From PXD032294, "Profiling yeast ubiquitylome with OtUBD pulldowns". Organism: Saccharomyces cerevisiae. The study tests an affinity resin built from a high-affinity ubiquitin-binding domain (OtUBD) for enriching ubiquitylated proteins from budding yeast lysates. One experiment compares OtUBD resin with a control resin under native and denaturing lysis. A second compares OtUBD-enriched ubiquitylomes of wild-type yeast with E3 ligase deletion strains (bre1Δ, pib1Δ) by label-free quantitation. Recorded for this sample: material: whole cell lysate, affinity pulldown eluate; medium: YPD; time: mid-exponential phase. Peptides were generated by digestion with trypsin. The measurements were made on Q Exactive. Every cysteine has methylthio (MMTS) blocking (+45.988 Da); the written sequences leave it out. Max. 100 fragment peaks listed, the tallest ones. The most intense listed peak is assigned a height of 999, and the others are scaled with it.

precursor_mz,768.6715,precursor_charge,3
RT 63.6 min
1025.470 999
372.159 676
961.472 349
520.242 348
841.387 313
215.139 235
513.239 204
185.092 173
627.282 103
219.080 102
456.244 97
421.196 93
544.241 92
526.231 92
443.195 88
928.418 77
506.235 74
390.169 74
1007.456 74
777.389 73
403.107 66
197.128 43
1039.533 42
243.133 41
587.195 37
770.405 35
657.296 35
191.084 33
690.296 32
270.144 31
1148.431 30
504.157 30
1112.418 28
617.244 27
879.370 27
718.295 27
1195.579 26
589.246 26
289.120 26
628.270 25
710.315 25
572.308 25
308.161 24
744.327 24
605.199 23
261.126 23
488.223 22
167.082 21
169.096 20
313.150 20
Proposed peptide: EIM(ox)ATTTDDDGIPSPSHPM(ox)EK
Posterior probability: 99%
Competing matches: nothing close
Molecular formula: C94H150N24O39S2; Explained intensity: 85%; Protein's organism: Saccharomyces cerevisiae; Observed mass: 2302.993 Da; Order not shown by the fragments: E1-I2, A4-D8, G11-I12, P18-K21
Fragment matches: 167.082 PS-H2O internal, 185.092 PS internal, 191.084 M(ox)A-CO internal, 215.139 a2, 219.080 M(ox)A internal, 243.133 b2, 261.126 IM(ox) internal, 372.159 b3-H2O, 390.169 b3, 403.107 DDDG internal, 421.196 y7²⁺, 443.195 b4-H2O, 456.244 y4-CH4SO, 506.235 PSPSH internal, 513.239 y9²⁺, 520.242 y4, 544.241 b5-H2O, 657.296 y5, 744.327 y6, 777.389 y7-CH4SO, 841.387 y7, 879.370 b8, 928.418 y8, 961.472 y9-CH4SO, 1007.456 y9-H2O, 1025.470 y9, 1148.431 b11-H2O, 1195.579 y11